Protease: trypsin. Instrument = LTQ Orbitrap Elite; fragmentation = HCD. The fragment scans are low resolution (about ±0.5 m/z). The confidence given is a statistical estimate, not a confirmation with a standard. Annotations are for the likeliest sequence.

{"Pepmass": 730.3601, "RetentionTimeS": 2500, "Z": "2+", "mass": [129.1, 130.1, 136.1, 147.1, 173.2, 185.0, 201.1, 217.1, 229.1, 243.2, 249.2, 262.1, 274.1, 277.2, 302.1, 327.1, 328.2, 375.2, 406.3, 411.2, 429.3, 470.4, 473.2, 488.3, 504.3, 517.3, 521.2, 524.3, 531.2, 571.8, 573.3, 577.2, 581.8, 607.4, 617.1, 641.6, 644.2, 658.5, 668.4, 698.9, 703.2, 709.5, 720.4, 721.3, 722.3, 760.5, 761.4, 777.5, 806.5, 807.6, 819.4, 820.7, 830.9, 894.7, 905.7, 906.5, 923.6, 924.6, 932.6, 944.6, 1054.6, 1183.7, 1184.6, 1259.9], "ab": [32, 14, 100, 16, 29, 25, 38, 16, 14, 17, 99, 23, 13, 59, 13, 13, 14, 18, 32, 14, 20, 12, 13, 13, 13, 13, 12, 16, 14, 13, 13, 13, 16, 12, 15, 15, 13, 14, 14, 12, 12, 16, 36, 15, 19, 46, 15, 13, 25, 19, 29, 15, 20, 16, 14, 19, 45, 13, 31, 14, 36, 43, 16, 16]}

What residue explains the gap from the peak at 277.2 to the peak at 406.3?
The gap amounts to 129.1; the matching residue is glutamate (E) at residue mass 129.0.

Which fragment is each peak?
249.2 a2, 277.2 b2, 760.5 y7, 923.6 y8, 1183.7 y10, 1054.6 y9, 129.1 y1-H2O, 406.3 b3, 262.1 y2, 906.5 y8-NH3, 375.2 y3, 147.1 y1, 1184.6 y10 M+1, 761.4 y7 M+1, 488.3 y4, 924.6 y8 M+1, 470.4 y4-H2O

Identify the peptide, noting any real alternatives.
YLEMYGTNLIDK [99%]

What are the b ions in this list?
b2 and b3.

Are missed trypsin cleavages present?
No.

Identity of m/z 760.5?
m/z 760.5 represents y7, namely the last 7 residues (GTNLIDK), charge 1+.

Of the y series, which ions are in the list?
y1, y2, y3, y4, y7, y8, y9 and y10.